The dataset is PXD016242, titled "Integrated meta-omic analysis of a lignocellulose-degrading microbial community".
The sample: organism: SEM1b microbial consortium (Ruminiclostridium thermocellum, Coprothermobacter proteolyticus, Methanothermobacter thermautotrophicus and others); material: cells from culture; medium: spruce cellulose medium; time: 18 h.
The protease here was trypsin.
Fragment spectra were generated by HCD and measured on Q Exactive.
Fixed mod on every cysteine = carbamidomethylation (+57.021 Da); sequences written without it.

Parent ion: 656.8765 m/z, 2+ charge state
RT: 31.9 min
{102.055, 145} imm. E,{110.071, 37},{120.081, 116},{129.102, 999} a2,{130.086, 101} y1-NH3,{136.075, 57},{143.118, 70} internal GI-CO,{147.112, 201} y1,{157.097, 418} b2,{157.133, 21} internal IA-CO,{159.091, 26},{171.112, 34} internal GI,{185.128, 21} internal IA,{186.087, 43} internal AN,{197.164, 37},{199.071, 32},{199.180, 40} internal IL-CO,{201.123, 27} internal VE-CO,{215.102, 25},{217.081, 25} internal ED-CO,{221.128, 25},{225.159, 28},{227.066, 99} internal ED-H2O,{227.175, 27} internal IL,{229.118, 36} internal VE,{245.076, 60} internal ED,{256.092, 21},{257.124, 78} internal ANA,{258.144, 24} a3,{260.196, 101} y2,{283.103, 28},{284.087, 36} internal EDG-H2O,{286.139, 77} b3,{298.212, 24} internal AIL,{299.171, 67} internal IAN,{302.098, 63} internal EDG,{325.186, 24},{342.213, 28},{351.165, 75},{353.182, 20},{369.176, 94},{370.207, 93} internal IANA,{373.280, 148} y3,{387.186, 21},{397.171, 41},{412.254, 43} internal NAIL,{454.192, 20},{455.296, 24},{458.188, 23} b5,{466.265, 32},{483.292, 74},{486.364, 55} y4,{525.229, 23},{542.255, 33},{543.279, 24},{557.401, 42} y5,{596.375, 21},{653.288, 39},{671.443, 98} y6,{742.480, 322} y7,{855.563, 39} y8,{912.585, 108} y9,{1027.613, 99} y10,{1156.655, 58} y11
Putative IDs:
1. GVEDGIANAILIK [confident]
Modifications: none
Matched intensity: 79%
Cleavages seen: 11 of 12
Source protein: Enolase (eno, B5Y9E0)
Location: 327-339
Protein's organism: Coprothermobacter proteolyticus
Order not fixed by the main ion series: G1-V2